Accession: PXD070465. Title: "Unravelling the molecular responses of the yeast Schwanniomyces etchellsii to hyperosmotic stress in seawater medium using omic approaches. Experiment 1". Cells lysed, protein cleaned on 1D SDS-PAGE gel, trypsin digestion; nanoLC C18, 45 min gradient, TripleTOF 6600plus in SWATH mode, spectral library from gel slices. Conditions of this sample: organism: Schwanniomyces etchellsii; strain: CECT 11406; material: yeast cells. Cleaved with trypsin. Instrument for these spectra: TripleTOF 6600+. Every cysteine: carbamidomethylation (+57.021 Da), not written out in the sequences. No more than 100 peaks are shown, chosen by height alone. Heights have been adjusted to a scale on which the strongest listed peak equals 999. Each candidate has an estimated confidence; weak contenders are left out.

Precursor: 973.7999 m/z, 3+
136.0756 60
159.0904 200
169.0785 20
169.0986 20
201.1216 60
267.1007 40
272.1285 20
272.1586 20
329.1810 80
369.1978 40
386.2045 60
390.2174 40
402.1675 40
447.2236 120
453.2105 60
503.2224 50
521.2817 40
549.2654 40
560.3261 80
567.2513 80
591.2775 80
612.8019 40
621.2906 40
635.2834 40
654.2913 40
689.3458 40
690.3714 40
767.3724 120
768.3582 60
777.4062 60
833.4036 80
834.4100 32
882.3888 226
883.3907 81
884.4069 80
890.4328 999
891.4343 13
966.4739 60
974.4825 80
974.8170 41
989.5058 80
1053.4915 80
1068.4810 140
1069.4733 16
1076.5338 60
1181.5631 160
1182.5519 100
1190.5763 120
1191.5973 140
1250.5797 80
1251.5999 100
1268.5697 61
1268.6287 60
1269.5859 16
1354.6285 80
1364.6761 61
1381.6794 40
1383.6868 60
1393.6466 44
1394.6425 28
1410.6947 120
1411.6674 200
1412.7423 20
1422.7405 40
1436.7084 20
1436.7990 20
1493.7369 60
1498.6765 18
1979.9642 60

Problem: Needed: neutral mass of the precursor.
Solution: Neutral mass = 3 × (m/z − 1.00728) = 2918.378 Da.

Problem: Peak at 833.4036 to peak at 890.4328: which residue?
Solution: Spacing 57.0292 -> glycine (G), residue mass 57.0215.

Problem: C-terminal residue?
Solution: Arginine [R].

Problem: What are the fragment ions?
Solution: 390.2174 y3, 447.2236 y4, 560.3261 y5, 689.3458 y6, 833.4036 y8, 890.4328 y9, 989.5058 y10, 1076.5338 y11, 1190.5763 y12, 453.2105 b4, 567.2513 b5, 654.2913 b6, 767.3724 b7, 882.3888 b8, 1068.4810 b9, 1181.5631 b10, 591.2775 b10++, 1268.5697 b11, 1381.6794 b12, 1393.6466 y14-NH3, 1250.5797 b11-H2O, 201.1216 int. SI, 272.1586 int. IGT, 329.1810 int. SIQ, 386.2045 int. SIQG, 136.0756 imm Y, 159.0904 imm W, 834.4100 y8 isotope, 883.3907 b8 isotope, 891.4343 y9 isotope, 1394.6425 y14-NH3 isotope

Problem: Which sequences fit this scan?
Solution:
  HESVNSIDWLSIQGYNSVGGSEIGTNR	99%

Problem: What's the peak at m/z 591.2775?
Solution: The ion observed at m/z 591.2775 is b10++. It represents the first 10 residues (HESVNSIDWL), charge 2+.